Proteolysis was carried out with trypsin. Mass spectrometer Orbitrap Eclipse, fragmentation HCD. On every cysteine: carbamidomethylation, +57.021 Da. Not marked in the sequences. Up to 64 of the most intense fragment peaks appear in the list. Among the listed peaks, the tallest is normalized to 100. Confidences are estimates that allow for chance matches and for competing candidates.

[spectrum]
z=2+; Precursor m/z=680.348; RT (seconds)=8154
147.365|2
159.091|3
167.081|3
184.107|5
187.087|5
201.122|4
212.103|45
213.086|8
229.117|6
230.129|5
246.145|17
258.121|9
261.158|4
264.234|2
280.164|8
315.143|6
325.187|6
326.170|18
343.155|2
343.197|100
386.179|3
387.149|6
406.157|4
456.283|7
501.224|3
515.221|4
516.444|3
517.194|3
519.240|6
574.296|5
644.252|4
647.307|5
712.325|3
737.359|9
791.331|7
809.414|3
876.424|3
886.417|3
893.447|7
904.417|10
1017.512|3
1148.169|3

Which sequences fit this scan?
AWQEEFLIPNL
Assignment confidence: 99%
Other possibilities: n/a

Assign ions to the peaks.
159.09 is imm W | 184.11 is PN-CO internal | 212.10 is PN internal | 229.12 is y2-NH3 | 230.13 is a2 | 246.15 is y2 | 258.12 is b2 | 261.16 is FL internal | 315.14 is WQ internal | 325.19 is y3-H2O | 326.17 is y3-NH3 | 343.20 is y3 | 386.18 is b3 | 387.15 is QEE internal | 406.16 is EEF internal | 456.28 is y4 | 515.22 is b4 | 519.24 is EEFL internal | 791.33 is b6 | 876.42 is a7 | 886.42 is b7-H2O | 904.42 is b7 | 1017.51 is b8

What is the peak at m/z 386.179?
The ion b3 gives the peak at m/z 386.179; it corresponds to the first 3 residues (AWQ), charge 1+.

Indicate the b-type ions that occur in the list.
b2, b3, b4, b6, b7 and b8.